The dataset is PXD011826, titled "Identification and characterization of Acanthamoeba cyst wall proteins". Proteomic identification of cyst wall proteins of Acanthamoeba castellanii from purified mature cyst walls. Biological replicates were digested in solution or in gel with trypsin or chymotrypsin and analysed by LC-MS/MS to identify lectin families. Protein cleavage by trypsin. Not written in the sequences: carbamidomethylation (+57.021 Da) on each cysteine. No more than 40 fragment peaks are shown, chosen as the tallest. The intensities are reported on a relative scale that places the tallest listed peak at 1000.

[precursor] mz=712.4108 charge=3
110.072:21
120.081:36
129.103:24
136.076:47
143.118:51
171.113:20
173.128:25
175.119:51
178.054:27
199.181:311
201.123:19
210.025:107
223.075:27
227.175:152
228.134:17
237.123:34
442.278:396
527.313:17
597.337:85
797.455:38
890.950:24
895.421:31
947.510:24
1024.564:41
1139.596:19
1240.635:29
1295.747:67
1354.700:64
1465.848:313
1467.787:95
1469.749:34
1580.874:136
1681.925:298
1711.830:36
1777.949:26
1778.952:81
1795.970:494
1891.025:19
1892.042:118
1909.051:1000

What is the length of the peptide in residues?
The peptide has 19 residues.

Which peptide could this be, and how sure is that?
1) LILNTN[+0.9840]GIIEIINRDPAVR | very likely

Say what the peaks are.
143.12	int GI-CO
171.11	int GI
175.12	y1
199.18	a2
227.18	b2
228.13	int LN
442.28	y4
527.31	y9++
1295.75	y11
1465.85	y13
1580.87	y14
1681.93	y15
1777.95	y16-H2O
1778.95	y16-NH3
1795.97	y16
1891.03	y17-H2O
1892.04	y17-NH3
1909.05	y17